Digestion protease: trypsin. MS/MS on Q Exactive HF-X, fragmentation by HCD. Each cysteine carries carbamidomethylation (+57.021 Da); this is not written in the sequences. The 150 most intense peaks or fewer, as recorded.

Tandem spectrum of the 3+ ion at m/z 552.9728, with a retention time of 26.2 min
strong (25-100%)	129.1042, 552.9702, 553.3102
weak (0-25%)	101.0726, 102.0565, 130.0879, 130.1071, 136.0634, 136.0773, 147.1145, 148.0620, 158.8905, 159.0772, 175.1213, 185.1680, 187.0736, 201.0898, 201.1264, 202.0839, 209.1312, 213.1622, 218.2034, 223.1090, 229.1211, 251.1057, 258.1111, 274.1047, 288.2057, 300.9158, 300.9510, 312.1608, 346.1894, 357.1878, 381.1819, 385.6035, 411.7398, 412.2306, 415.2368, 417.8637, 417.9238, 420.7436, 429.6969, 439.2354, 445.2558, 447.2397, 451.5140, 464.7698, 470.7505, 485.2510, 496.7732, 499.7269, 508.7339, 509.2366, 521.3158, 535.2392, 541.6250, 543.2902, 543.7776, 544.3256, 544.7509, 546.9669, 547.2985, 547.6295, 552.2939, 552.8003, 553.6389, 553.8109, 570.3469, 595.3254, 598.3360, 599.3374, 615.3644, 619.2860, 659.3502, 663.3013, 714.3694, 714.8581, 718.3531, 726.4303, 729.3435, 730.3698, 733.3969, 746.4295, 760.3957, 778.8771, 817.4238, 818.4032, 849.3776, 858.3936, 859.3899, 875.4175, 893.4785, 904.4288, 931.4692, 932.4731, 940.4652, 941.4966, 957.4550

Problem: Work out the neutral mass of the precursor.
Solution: 1655.897 Da, where the mass equals 3 times (m/z − 1.00728).

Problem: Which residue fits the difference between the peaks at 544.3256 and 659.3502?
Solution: The peaks are 115.0246 apart, matching aspartate (D) with residue mass 115.0269.

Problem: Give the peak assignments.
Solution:
* 101.0726 = Q immonium
* 102.0565 = E immonium
* 175.1213 = y1+
* 274.1047 = internal GTD
* 346.1894 = y3+
* 357.1878 = b3+
* 411.7398 = b7-H2O++
* 412.2306 = b7-NH3++
* 420.7436 = b7++
* 445.2558 = y4+
* 485.2510 = b4+
* 544.3256 = y5+
* 546.9669 = prec-H2O+++
* 547.2985 = prec-NH3+++
* 547.6295 = prec-NH3+++ iso1
* 552.9702 = prec+++
* 598.3360 = b5+
* 599.3374 = b5+ iso1
* 659.3502 = y6+
* 726.4303 = b6+
* 760.3957 = y7+
* 817.4238 = y8+
* 931.4692 = y9+
* 932.4731 = y9+ iso1

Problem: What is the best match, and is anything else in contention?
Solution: RAEQIKNGTDVVGNR
Assignment confidence: 99%